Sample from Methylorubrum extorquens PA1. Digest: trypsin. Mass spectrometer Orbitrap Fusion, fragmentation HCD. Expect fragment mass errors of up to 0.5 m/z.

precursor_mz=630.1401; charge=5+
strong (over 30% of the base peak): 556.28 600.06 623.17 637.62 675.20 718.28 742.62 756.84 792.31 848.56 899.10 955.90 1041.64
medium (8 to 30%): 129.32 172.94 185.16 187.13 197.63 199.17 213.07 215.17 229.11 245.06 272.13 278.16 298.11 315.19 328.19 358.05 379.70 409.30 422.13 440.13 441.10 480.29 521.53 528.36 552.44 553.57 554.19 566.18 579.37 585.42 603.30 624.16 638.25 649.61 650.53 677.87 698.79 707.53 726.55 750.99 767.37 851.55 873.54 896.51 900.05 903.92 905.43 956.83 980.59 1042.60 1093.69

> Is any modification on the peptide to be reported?
No modification to report.

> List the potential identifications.
#1 SGPPTPDDLDELLTLVWKKPAFFVAHPR (confidence 99%)

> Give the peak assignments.
ion	m/z
y2+	272.13
y3+	409.30
b5-H2O+	422.13
b5+	440.13
y4+	480.29
y9++	521.53
y14+++	566.18
y5+	579.37
y10++	585.42
y15+++	600.06
y16+++	637.62
y11++	649.61
y17+++	675.20
y18+++	718.28
y6+ or b14++	726.55
y12++	742.62
y19+++	756.84
b8+	767.37
y13++	792.31
y14++	848.56
y7+	873.54
y15++	899.10
y16++	955.90
b18-H2O++	980.59
y9+	1041.64
y9+ M+1	1042.60